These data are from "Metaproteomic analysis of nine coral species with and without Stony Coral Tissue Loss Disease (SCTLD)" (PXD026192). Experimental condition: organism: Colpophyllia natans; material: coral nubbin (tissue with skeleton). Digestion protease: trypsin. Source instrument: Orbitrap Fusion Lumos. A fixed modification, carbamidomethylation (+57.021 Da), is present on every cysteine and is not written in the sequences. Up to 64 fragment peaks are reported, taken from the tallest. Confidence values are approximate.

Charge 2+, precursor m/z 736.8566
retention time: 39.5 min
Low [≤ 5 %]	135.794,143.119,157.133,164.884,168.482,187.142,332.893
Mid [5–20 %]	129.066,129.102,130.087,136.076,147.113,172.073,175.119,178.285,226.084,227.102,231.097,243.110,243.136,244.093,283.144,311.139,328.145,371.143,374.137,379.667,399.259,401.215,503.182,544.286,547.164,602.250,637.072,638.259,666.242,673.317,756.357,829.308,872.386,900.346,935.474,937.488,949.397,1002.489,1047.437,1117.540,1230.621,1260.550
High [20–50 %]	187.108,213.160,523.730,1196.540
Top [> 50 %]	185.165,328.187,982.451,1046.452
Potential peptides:
1) LVDVPEM[+15.9949]EYYAK | 0.99
Modified residues: oxidation on M7 | Elemental formula: C67H101N13O22S | Theoretical neutral mass: 1471.6905 Da | Error: +5.5 ppm | Explained intensity: 62% | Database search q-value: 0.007 | Measured neutral mass: 1471.699 Da | Stretches of unproven order: L1-V2, E6-M7, E8-A11
Ion assignments:
- 129.102: y1-H2O
- 130.087: y1-NH3
- 136.076: imm. Y
- 147.113: y1
- 185.165: a2
- 213.160: b2
- 227.102: internal PE
- 328.187: b3
- 374.137: internal PEM[+15.9949]
- 503.182: internal PEM[+15.9949]E
- 523.730: y8^2
- 666.242: internal PEM[+15.9949]EY
- 673.317: y5
- 756.357: y6-CH4SO
- 829.308: internal PEM[+15.9949]EYY
- 949.397: y7
- 982.451: y8-CH4SO
- 1046.452: y8
- 1260.550: y10